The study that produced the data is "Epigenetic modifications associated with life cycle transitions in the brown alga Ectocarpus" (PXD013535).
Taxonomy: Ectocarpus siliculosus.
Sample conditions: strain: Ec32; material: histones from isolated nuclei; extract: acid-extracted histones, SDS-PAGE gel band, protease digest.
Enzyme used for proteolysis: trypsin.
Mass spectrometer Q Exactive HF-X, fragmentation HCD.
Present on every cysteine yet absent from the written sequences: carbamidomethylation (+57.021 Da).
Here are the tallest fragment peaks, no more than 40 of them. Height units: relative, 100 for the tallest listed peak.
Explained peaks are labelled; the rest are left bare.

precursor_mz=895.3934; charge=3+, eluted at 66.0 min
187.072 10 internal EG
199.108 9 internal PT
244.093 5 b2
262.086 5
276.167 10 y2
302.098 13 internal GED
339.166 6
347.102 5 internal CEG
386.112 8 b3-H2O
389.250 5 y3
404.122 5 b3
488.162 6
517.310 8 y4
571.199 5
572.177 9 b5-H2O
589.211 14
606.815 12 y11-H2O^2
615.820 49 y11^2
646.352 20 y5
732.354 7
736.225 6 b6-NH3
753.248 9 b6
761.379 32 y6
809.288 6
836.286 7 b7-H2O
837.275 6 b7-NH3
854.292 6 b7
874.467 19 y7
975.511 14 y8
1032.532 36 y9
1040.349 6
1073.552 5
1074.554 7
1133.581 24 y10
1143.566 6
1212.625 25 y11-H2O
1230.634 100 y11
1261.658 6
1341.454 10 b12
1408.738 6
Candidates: {"ENCEGYTGEGEDLPTGTLDEQITR": 0.99}
Chemical formula: C109H170N30O47S; Mass error: +1.1 ppm; Explained intensity: 84%; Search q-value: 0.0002; Measured neutral mass: 2683.158 Da